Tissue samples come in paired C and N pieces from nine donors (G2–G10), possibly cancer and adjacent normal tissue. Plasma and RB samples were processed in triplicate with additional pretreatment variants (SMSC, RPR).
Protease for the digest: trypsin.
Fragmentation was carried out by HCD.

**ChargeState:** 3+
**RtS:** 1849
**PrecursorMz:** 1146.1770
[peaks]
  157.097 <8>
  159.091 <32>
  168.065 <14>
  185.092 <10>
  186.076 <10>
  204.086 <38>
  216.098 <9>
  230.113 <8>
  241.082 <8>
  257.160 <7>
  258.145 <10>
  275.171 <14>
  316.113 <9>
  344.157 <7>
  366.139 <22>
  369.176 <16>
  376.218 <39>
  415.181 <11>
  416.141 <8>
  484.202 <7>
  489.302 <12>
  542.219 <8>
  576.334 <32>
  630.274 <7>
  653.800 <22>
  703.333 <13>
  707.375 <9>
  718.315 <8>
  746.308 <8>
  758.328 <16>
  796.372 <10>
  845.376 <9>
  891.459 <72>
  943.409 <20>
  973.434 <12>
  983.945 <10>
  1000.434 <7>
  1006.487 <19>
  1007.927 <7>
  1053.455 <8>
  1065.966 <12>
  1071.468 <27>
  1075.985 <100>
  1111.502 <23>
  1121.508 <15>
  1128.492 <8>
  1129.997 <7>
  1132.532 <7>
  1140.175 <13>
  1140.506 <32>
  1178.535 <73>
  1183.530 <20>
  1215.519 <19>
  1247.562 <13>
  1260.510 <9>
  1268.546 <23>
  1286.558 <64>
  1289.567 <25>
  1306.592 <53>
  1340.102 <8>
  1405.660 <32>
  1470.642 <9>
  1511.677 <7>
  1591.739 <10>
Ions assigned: 275.171 y2 +QK; 376.218 y3 +T; 489.302 y4 +L; 576.334 y5 +S; 707.375 y6 +M; 891.459 y8 +PS; 1006.487 y9 +D; 1121.508 y10 +D; 1178.535 y11 +G; 1306.592 y12 +Q; 653.800 y12++; 1405.660 y13 +V; 703.333 y13++; 1591.739 y14 +W; 796.372 y14++; 983.945 y19++; 1075.985 y21++ +PS; 1111.502 y22++ +A; 1183.530 y24++ +GS; 1247.562 y26++ +GA; 1340.102 y28++ +GQ; 1511.677 y31++ +SQQ; 316.113 b3 +EEG; 415.181 b4 +V; 630.274 b6 +SQ; 758.328 b7 +Q; 943.409 b9 +GQ; 1000.434 b10 +G; 1071.468 b11 +A; 1128.492 b12 +G; 1215.519 b13 +S; 1286.558 b14 +A; 1470.642 b16 +PS; 257.160 y2-H2O; 258.145 y2-NH3; 1289.567 y12-NH3; 241.082 b2-H2O; 484.202 b5-H2O; 1053.455 b11-H2O; 1268.546 b14-H2O; 1140.175 parent-H2O+++; 1140.506 parent-NH3+++; 157.097 internal GV; 185.092 internal PS; 216.098 internal SQ; 230.113 internal TQ; 344.157 internal SQQ; 416.141 internal QGDD; 159.091 immonium W
Sequences that fit:
- EEGVSQQGQGAGSAPSGSGSSWVQGDDPSMSLTQK (prob. 99%)
PTMs: none; Calculated monoisotopic mass: 3435.5121 Da; Mass error: -0.8 ppm; Cleavages seen: 23 of 34; Residues the ladder does not order: E1-G3, S5-Q6, G8-Q9, P15-S16, G17-S21, P28-S29, Q34-K35